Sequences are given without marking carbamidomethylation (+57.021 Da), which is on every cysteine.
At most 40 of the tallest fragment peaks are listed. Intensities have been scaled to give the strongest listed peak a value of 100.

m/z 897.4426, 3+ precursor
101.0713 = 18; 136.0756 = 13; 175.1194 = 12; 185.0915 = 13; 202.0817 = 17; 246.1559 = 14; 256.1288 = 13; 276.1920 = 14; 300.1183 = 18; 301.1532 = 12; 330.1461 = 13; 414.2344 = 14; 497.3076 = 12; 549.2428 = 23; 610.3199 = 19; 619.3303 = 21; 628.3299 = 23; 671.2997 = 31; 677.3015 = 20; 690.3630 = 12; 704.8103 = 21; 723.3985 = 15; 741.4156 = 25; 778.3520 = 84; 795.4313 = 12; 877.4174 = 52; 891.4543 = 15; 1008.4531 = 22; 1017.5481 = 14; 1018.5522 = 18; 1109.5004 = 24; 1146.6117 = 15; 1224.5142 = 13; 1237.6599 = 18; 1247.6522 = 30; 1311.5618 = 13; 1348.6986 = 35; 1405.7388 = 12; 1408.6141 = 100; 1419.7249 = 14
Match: IEQGSLILSNVQPTDTMVTQCEAR
Estimated confidence: probable
Mods: only the fixed ones
Molecular formula: C111H188N32O41S2
Mass error: +0.3 ppm
Intensity explained: 34%
Protein match: Neural cell adhesion molecule L1 (L1cam, P11627)
Observed mass: 2689.306 Da
Explained peaks: y12 (1408.6141), b7 (741.4156), b6 (628.3299), y12^2+ (704.8103), b6-18 (610.3199), imm(Q) (101.0713), b7-18 (723.3985), parent-18^3+ (891.4543), int. LSNV (414.2344), y2 (246.1559), y11 (1311.5618), y1 (175.1194), int. SNV (301.1532)

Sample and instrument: Species in the dataset: Mus musculus and Rattus norvegicus. The sample: material: brain membrane fraction; treatment: none (input membranes); method: Q Exactive HF-X, HCD top25. Protein digestion was performed with trypsin. Fragment ions were generated by HCD.